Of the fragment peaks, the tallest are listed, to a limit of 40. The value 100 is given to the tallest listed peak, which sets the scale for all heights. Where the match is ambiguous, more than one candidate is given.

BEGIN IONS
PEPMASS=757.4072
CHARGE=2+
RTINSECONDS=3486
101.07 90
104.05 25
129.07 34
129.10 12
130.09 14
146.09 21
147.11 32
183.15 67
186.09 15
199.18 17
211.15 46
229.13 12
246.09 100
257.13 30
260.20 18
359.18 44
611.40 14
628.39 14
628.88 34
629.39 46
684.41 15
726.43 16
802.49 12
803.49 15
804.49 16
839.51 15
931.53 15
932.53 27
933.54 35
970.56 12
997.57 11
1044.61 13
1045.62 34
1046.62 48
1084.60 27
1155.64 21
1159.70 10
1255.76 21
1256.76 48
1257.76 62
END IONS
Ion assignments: 147.11 y(1) +K | 260.20 y(2) +L | 611.40 y(5) +HTL | 726.43 y(6) +D | 839.51 y(7) +I | 970.56 y(8) +M | 1084.60 y(9) +N | 1155.64 y(10) +A | 246.09 b(2) +MN | 359.18 b(3) +L | 129.10 y(1)-18 | 130.09 y(1)-17 | 104.05 imm M
Leading candidate: MNLANMIDHTLLK
Est. probability: 0.99
Alternative assignments: nothing close
PTMs: none | Calculated monoisotopic mass: 1512.7793 Da | Precursor error: +13.6 ppm | Bond coverage: 9 of 12 | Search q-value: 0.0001 | Taxon: Brochothrix thermosphacta | Observed mass: 1512.800 Da | Order not shown by the fragments: M1-N2, H9-L11

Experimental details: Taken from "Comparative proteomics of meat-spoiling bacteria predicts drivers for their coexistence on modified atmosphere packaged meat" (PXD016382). Recorded for this sample: material: bacterial cells; medium: meat simulation medium; time: exponential growth phase. Digestion of the proteins employed trypsin. Data were collected with HCD fragmentation on Q Exactive HF-X.